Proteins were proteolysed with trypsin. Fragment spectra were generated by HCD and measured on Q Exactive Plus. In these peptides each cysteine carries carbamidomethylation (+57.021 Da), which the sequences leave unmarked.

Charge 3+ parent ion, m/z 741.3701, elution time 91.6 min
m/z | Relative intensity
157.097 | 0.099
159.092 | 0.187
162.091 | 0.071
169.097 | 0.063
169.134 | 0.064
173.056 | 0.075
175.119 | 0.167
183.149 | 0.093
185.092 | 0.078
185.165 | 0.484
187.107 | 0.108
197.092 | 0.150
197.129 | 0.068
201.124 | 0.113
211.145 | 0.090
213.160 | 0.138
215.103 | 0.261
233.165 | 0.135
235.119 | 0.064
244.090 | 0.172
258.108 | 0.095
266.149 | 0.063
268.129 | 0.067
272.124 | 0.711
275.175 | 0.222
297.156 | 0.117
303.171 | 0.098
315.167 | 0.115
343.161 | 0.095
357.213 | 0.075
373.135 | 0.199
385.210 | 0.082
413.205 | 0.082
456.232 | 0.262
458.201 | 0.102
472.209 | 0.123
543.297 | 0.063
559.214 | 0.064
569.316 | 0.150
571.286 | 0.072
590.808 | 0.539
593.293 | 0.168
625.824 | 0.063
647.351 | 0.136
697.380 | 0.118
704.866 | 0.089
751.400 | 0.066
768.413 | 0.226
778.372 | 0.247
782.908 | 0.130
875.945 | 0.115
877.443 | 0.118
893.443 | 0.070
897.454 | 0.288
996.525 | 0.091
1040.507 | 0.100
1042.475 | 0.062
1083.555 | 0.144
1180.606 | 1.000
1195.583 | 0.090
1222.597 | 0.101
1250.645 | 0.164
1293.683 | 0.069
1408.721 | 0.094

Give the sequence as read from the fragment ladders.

The precursor is at m/z 741.3701, its charge is 3+, and its neutral mass is 2221.088 Da.

y-ion ladder, read starting at the C-terminus, from H2O plus a proton (19.018):
y1 175.119: +156.101 = R
y? 456.232: +281.113 = a gap that this step does not resolve
y? 569.316: +113.084 = L/I
y? 697.380: +128.064 = Q
y? 768.413: +71.033 = A
y? 897.454: +129.041 = E
y? 996.525: +99.071 = V
y? 1083.555: +87.030 = S
y? 1180.606: +97.051 = P
y? 1293.683: +113.077 = L/I
y? 1408.721: +115.038 = D
Delta (MH+ - last y): 813.37 = a gap that this step does not resolve

b ions, from the N-terminus, starting at a proton (1.007):
b2 215.103: +214.096 = possibly D + V (order not shown)
b3 272.124: +57.021 = G
b4 343.161: +71.037 = A
b5 472.209: +129.048 = E
b? 1042.475: +570.266 = a gap that this step does not resolve

The complement of y 1408.721 lies 342.17 from b 472.209: possibly R + W (order not shown)

The steps fix <214.096>GAE<342.17>DLPSVEAQL<281.113>R, where a mass stands for residues that they leave open. Read L as L or I.

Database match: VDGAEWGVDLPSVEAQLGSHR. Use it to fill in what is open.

The gap of 214.096 is VD, calculated 214.095.
The gap of 342.17 is WGV, calculated 342.169.
The gap of 281.113 is GSH, calculated 281.112.
Whole peptide: calculated 2221.076 Da, measured 2221.088.

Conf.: 0.99
Fragment ions: 157.10 internal GV, 159.09 immonium W, 173.06 internal DG, 175.12 y1, 183.15 internal LP-CO, 185.09 internal PS, 187.11 a2, 197.09 b2-H2O, 211.15 internal LP, 215.10 b2, 258.11 internal GAE, 272.12 b3, 315.17 a4, 343.16 b4, 373.14 internal DGAE, 385.21 internal GVDL, 413.21 internal DLPS, 456.23 y4, 458.20 internal WGVD, 472.21 b5, 569.32 y5, 590.81 y11^2+, 647.35 y12^2+, 697.38 y6, 704.87 y13^2+, 768.41 y7, 782.91 y15^2+, 875.95 y16^2+, 897.45 y8, 996.53 y9, 1042.48 b10, 1083.56 y10, 1180.61 y11, 1293.68 y12, 1408.72 y13
Further peaks fit a co-eluting peptide: VLGESPVPHTVLNLKEPLYVGGAPDFSK, charge 4, m/z 741.66; its peaks: 213.16 b2, 593.29 y5, 778.37 y8, 877.44 y9, 1040.51 y10, 1250.65 y12